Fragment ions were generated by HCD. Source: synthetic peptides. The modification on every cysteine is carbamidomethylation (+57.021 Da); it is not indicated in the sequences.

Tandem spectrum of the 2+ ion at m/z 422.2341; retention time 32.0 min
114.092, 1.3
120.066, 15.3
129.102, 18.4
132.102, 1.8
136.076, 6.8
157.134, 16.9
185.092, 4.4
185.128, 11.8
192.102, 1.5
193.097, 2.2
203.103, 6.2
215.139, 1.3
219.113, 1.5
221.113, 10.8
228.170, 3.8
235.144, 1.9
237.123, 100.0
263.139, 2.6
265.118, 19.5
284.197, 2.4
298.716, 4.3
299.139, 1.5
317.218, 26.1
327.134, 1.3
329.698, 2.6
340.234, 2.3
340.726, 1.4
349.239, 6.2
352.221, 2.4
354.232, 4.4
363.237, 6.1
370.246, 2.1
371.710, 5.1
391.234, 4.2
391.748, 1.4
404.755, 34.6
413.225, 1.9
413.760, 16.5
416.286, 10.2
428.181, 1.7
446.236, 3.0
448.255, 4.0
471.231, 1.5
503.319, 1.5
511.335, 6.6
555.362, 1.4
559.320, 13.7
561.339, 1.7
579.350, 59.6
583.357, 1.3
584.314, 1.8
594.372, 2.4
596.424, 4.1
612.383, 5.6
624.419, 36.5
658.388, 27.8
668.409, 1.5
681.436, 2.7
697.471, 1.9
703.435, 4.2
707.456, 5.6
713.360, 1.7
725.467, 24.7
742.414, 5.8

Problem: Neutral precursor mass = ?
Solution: 842.454 Da [(m/z − 1.00728) × 2].

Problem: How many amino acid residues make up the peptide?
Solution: Number of residues: 7.

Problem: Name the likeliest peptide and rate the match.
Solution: TYYVKGI
Conf.: 99%

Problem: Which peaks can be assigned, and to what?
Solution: y1-H2O at 114.092, y1 at 132.102, Y immonium at 136.076, VK internal at 228.170, YV-CO internal at 235.144, a2 at 237.123, YV internal at 263.139, b2 at 265.118, YY-CO internal at 299.139, y3 at 317.218, YY internal at 327.134, y6²⁺ at 371.710, YVK internal at 391.234, prec-H2O²⁺ at 413.225, y4 at 416.286, b3 at 428.181, YVKG internal at 448.255, y5 at 579.350, y6 at 742.414

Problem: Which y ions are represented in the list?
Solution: y1, y3, y4, y5 and y6.

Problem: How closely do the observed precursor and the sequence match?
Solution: The computed m/z is 422.2342; the error is therefore -0.2 ppm.